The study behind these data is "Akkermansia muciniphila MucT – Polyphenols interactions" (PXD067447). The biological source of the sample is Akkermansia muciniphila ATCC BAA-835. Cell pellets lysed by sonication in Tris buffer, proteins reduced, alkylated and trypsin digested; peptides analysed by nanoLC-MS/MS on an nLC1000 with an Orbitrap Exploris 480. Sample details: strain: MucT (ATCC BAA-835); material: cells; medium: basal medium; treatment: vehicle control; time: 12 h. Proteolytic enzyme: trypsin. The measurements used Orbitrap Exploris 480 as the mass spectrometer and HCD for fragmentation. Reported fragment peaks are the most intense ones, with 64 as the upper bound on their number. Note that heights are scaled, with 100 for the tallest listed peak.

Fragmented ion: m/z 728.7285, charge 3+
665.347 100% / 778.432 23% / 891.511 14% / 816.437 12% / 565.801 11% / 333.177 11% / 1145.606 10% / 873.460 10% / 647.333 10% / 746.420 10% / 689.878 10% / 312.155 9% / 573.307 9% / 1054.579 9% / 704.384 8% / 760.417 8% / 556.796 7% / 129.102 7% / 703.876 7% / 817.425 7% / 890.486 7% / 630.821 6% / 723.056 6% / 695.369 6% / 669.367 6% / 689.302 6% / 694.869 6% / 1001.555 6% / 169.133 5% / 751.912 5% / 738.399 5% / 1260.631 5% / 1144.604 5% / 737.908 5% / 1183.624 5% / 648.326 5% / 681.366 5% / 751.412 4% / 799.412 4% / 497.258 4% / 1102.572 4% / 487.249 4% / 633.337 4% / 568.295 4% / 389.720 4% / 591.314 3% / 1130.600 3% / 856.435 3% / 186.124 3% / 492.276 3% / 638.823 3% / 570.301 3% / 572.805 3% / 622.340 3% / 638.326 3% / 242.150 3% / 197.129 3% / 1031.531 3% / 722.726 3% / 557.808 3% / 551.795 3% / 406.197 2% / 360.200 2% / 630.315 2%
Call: QAVRDVFGKEYLLPAHQGR 0.99
Mods: none
Formula: C98H154N30O27
Calculated mass: 2183.1600 Da
Precursor error: +1.7 ppm
Intensity explained: 67%
Bonds covered: 12 of 18
Source protein: Tryptophanase (Amuc_1995, B2UP35)
Residues: 96-114
Order not shown by the fragments: Q1-D5, Q17-R19
Annotated peaks:
y3 +QGR	360.200
y4 +H	497.258
y5 +A	568.295
y6 +P	665.347
y6^2+	333.177
y7 +L	778.432
y7^2+	389.720
y8 +L	891.511
y9 +Y	1054.579
y10 +E	1183.624
b5	570.301
b6 +V	669.367
b7 +F	816.437
b8 +G	873.460
b9 +K	1001.555
b10 +E	1130.600
b10^2+	565.801
b11^2+ +Y	647.333
b12^2+ +L	703.876
b13^2+ +L	760.417
y6-NH3	648.326
b7-NH3	799.412
b8-NH3	856.435
b9-H2O^2+	492.276
b10-H2O^2+	556.796
b11-H2O^2+	638.326
b11-NH3^2+	638.823
b12-H2O^2+	694.869
b12-NH3^2+	695.369
b13-H2O^2+	751.412
b13-NH3^2+	751.912
p-H2O^3+	722.726
p-NH3^3+	723.056
internal-GK	186.124
internal-EYL	406.197